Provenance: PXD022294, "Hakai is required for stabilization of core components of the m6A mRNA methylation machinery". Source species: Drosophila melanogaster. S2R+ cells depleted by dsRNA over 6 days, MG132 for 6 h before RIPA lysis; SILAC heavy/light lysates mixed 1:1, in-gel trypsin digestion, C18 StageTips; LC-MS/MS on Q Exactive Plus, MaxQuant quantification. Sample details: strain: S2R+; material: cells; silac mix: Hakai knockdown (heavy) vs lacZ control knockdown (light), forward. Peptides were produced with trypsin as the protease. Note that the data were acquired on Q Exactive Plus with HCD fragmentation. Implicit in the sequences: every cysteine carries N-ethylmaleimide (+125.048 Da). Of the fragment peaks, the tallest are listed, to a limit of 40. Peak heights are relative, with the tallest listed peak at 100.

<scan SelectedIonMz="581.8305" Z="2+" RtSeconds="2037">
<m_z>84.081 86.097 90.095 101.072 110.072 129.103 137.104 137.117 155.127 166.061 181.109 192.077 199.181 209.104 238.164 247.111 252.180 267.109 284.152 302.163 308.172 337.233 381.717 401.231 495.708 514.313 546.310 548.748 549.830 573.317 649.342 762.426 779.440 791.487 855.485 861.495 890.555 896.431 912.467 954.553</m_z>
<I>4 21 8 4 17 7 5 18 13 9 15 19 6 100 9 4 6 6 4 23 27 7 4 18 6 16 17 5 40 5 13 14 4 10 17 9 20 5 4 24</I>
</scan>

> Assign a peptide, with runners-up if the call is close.
AHVNNLIVM[Oxidation]K[Label:13C(6)15N(2)] (very high, 99%)

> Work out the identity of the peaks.
86.097 imm L/I, 110.072 imm H, 137.117 y1-H2O, 155.127 y1, 181.109 a2, 209.104 b2, 238.164 y2-CH4SO, 247.111 internal VM[Oxidation], 284.152 y2-H2O, 302.163 y2, 308.172 b3, 337.233 y3-CH4SO, 381.717 b7++, 401.231 y3, 514.313 y4, 546.310 y9++, 549.830 precursor-CH4SO++, 573.317 precursor-NH3++, 649.342 b6, 762.426 b7, 791.487 y7-CH4SO, 855.485 y7, 861.495 b8, 890.555 y8-CH4SO, 954.553 y8